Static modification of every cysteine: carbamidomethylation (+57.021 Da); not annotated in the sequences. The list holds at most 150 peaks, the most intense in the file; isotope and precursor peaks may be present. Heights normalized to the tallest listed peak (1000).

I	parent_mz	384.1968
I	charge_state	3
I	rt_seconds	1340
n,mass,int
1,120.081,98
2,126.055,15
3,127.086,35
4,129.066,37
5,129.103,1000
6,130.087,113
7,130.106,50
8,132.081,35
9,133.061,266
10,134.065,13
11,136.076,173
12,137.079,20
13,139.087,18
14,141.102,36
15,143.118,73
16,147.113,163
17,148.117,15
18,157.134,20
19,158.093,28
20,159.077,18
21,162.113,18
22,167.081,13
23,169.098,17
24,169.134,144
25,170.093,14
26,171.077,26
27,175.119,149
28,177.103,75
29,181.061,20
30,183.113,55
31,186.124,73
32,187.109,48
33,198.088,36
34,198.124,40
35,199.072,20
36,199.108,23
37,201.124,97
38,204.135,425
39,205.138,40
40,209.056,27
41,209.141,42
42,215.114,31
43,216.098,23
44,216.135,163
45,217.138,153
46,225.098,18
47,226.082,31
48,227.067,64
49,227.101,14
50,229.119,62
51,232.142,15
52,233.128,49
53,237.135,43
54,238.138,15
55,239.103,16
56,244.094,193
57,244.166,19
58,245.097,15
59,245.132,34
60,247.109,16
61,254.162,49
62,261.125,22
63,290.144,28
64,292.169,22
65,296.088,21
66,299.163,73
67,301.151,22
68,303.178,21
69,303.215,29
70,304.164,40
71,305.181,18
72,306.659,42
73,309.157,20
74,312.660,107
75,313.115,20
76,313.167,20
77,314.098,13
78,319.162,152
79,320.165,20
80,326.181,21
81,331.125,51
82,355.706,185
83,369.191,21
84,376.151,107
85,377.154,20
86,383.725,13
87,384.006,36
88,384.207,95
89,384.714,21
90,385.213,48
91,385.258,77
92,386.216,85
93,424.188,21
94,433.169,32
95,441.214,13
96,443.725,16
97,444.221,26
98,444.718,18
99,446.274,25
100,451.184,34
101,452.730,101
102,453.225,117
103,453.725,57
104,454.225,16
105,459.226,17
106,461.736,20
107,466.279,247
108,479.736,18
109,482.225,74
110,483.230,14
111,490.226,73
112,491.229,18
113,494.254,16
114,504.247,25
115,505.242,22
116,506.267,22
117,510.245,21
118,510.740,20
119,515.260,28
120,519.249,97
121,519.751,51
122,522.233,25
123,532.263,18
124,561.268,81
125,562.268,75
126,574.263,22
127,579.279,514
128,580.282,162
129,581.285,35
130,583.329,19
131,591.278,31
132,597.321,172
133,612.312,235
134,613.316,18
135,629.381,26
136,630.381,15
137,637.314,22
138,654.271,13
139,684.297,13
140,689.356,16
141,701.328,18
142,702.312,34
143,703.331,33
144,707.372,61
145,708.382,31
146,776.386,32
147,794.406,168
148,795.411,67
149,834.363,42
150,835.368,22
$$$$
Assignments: 147.11: y1 +K; 204.14: y2 +G; 319.16: y3 +D; 482.23: y4 +Y; 579.28: y5 +P; 290.14: y5 2+; 707.37: y6 +K; 794.41: y7 +S; 461.74: y8 2+ +Q; 519.25: y9 2+ +D; 229.12: b2 +ID; 129.10: y1-H2O; 130.09: y1-NH3; 186.12: y2-H2O; 187.11: y2-NH3; 301.15: y3-H2O; 561.27: y5-H2O; 452.73: y8-H2O 2+; 453.23: y8-NH3 2+; 510.25: y9-H2O 2+; 510.74: y9-NH3 2+; 326.18: b6-H2O 2+; 201.12: a2; 313.12: DQS-H2O internal; 331.13: DQS internal; 376.15: PYD internal; 504.25: KPYD internal; 136.08: immonium Y; 130.11: y1-H2O isotope; 137.08: immonium Y isotope; 148.12: y1 isotope; 205.14: y2 isotope; 320.17: y3 isotope; 377.15: PYD internal isotope; 453.73: y8-NH3 2+ isotope; 454.23: y8-NH3 2+ 2nd isotope; 483.23: y4 isotope; 519.75: y9 2+ isotope; 580.28: y5 isotope; 581.29: y5 2nd isotope; 708.38: y6 isotope; 795.41: y7 isotope
Suggested sequence: IDQSKPYDGK 99%
Mods: none; Chemical formula: C50H79N13O18; Theoretical neutral mass: 1149.5666 Da; Mass error: +1.7 ppm; Backbone bonds with an ion: 9 of 9; Observed mass: 1149.569 Da

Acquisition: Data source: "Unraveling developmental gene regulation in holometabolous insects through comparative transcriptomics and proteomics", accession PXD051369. The sample was taken from Bombyx mori. Experimental condition: material: whole animal; time: pupa, day 3 post-pupation; stage: pupa. Protein cleavage by trypsin. Mass spectrometer: Orbitrap Exploris 480. Fragmentation method: HCD.